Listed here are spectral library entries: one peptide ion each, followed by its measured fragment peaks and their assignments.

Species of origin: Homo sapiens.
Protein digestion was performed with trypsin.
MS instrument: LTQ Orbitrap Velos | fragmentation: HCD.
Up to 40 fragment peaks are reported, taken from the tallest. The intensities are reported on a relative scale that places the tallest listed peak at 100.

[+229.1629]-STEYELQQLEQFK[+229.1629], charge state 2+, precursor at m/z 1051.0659
101.071 4 immonium Q
110.071 9
136.076 8 immonium Y
175.119 5
176.160 10
188.160 11
219.147 4
230.170 100 intact tag
248.181 6
289.207 7 a1
293.113 6 internal EY
317.202 17 b1
344.213 5
353.182 7 internal ELQ-18
370.208 5 internal LQQ
371.193 6 internal ELQ
376.276 29 y1
390.255 6 a2
418.250 11 b2
429.088 4
444.840 11
445.120 81
481.817 18
519.297 13 a3
523.344 18 y2
547.292 40 b3
577.319 9
651.402 13 y3
682.361 9 a4
690.403 9
710.356 22 b4
780.443 7 y4
811.403 18 a5
839.398 54 b5
846.491 6
893.529 6 y5
952.481 16 b6
1080.539 11 b7
1208.597 9 b8
1927.481 6
How sure: high

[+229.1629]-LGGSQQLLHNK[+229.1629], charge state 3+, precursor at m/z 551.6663
101.071 30 immonium Q
110.071 100 immonium H
175.119 7
188.160 7
230.170 83 intact tag
252.109 8 internal HN
272.176 8
314.192 16 y3(2+)
327.692 16
343.254 12 b1
358.229 12
363.199 7
376.276 39 y1
400.276 11 b2
445.120 12
447.313 8
457.297 26 b3
459.276 8
473.292 10 y2-17
487.271 30
490.319 69 y2
516.334 14 a4
518.785 8
526.319 12 b4-18
543.344 7
544.329 40 b4
561.356 24
584.324 14
627.378 37 y3
644.393 20 a5
672.388 53 b5
689.414 13
740.461 12 y4
742.408 15
747.419 12
770.403 12
772.451 24 a6
775.472 12
800.446 51 b6
913.530 12 b7
How sure: high

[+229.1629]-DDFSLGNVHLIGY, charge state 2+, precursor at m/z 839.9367
108.719 3
110.071 100 immonium H
120.081 13 immonium F
136.076 6 immonium Y
159.092 7
175.119 4
188.160 5
199.180 4
223.155 9 internal HL-28
230.170 43 intact tag
248.181 5
251.150 8 internal HL
289.162 3
345.197 6 b1
346.224 4
376.276 9
445.120 25
449.751 5
460.224 22 b2
481.818 5
514.272 4
561.323 4
605.325 4
607.292 11 b3
611.847 3
614.330 5
625.845 4
649.849 5
666.330 5 a4
676.314 9 b4-18
694.324 30 b4
779.413 6 a5
789.398 3 b5-18
807.408 12 b5
864.429 33 b6
933.450 5
950.477 22 a7
978.473 68 b7
1049.546 9 a8
1077.541 17 b8
How sure: high

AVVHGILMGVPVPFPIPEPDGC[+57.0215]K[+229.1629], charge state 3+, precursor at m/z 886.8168
110.071 38 immonium H
120.081 27 immonium F
136.076 15
169.134 18 internal VP-28
175.119 9
183.149 27
195.088 9 internal HG
197.128 13 internal VP
199.108 20 internal PE-28
217.134 38 internal PF-28
227.103 18 internal PE
230.170 95 intact tag
245.128 45 internal PF
248.181 12
308.172 9 internal HGI
342.181 10 internal PFP
343.254 14
376.276 36 y1
403.208 27 y5(2+)
407.240 18 b4
444.645 11
444.747 82
445.120 100
445.237 9
445.306 20
445.443 10
464.262 54 b5
481.818 19
536.307 10 y2
549.351 14 a6
577.346 43 b6
593.328 57 y3
690.430 24 b7
708.355 27 y4
805.408 72 y5
821.470 13 b8
878.491 46 b9
949.566 13 a10
977.559 38 b10
1031.503 48 y7
How sure: high

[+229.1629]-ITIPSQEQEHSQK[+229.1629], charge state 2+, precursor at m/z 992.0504
110.071 10 immonium H
173.150 5
175.156 5
188.160 6
230.170 100 intact tag
295.140 5
315.259 32 a1
343.254 48 b1
376.276 15 y1
400.276 21
400.312 10
416.307 14 a2
426.291 17 b2-18
442.194 8 internal PSQE
444.302 90 b2
444.487 6
444.508 6
444.587 13
444.818 19
444.920 8
445.120 54
445.253 8
445.263 7
445.788 6
459.220 5
504.334 14 y2
513.360 6
529.392 19 a3
539.376 8 b3-18
557.386 29 b3
570.252 6 internal PSQEQ
591.366 31 y3
699.294 7 internal PSQEQE
704.743 12
705.081 5
728.425 22 y4
808.358 7
836.352 6
857.468 7 y5
1426.711 12 y10
How sure: high